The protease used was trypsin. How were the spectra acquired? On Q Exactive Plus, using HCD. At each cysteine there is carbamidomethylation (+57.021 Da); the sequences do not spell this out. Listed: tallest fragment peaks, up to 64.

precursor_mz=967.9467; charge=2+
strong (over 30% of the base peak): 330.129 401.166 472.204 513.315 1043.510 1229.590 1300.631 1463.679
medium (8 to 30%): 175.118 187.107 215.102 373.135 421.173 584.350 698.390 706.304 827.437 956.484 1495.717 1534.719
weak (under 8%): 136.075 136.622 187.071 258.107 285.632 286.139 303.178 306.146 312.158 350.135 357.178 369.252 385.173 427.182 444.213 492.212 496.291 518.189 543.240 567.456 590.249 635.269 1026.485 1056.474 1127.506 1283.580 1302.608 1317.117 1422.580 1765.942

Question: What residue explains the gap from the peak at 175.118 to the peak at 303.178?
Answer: Gap: 128.060 | Match: glutamine (Q) | Residue mass: 128.059

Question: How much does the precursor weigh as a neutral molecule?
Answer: With 1.00728 as the proton mass, (m/z − 1.00728) × 2 = 1933.879 Da.

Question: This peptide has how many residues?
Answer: 17 residues.

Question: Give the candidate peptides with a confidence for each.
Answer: DVDAAYAWSEENAPLQR
Confidence: almost certain, 99%

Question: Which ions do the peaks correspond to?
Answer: 175.118 y1 | 303.178 y2 | 513.315 y4 | 584.350 y5 | 698.390 y6 | 827.437 y7 | 956.484 y8 | 1043.510 y9 | 1229.590 y10 | 1300.631 y11 | 1463.679 y12 | 1534.719 y13 | 215.102 b2 | 330.129 b3 | 401.166 b4 | 472.204 b5 | 635.269 b6 | 706.304 b7 | 1422.580 b13 | 496.291 y4-NH3 | 1026.485 y9-NH3 | 187.107 a2 | 187.071 int(DA) | 258.107 int(DAA) | 286.139 int(VDA) | 306.146 int(AAY) | 357.178 int(VDAA) | 373.135 int(EEN) | 421.173 int(DAAY) | 136.075 Y immonium

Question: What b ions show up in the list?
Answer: b2, b3, b4, b5, b6, b7 and b13.

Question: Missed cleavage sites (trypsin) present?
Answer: No.

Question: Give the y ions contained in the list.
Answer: y1, y2, y4, y5, y6, y7, y8, y9, y10, y11, y12 and y13.

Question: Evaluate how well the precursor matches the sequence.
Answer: The m/z calculates to 967.9476, so the error is -0.9 ppm.